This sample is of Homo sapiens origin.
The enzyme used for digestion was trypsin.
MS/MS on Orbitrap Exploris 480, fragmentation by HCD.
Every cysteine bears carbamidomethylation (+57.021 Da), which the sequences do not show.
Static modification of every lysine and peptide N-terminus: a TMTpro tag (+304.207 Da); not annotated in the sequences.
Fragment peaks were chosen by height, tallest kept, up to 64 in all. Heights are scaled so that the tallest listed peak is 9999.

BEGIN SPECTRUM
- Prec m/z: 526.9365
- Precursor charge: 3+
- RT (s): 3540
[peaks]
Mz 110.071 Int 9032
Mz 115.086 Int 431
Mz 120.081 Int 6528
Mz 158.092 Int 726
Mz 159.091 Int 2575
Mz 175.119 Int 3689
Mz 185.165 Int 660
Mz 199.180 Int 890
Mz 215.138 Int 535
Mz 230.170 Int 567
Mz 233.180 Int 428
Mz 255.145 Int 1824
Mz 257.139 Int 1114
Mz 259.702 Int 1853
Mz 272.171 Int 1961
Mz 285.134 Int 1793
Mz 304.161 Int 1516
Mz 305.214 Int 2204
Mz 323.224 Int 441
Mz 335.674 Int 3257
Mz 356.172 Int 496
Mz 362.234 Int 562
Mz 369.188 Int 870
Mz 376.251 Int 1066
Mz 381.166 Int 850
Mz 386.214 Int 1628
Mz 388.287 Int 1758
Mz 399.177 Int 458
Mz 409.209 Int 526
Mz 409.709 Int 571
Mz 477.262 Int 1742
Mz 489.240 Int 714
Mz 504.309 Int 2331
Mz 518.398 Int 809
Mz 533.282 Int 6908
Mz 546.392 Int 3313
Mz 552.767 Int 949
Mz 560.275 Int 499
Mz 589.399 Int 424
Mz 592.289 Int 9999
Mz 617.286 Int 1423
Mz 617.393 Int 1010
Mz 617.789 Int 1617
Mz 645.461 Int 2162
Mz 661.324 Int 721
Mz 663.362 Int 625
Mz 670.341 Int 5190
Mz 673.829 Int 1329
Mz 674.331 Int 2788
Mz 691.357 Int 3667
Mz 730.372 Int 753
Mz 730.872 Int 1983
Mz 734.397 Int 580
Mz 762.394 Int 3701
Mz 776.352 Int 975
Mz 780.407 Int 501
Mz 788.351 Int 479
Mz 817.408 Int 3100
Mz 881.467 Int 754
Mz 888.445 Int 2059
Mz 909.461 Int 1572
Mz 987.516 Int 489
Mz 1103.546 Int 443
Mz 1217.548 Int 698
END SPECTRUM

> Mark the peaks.
mz,ion
110.071,imm. H
120.081,imm. F
158.092,y1-17
175.119,y1
255.145,y2-17
257.139,internal FH-28
272.171,y2
285.134,internal FH
305.214,intact tag
335.674,y5^2
356.172,internal AFH
362.234,b1
369.188,y3-17
386.214,y3
399.177,internal HFN
409.209,y6^2
477.262,b2
533.282,y4
592.289,b3
663.362,a4
670.341,y5
674.331,b4-17
691.357,b4
734.397,a5
762.394,b5
817.408,y6
881.467,a6
888.445,y7
909.461,b6
987.516,y8

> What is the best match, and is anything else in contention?
GN(+0.98)DVAFHFNPR, 99%

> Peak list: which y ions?
y1, y2, y3, y4, y5, y6, y7 and y8.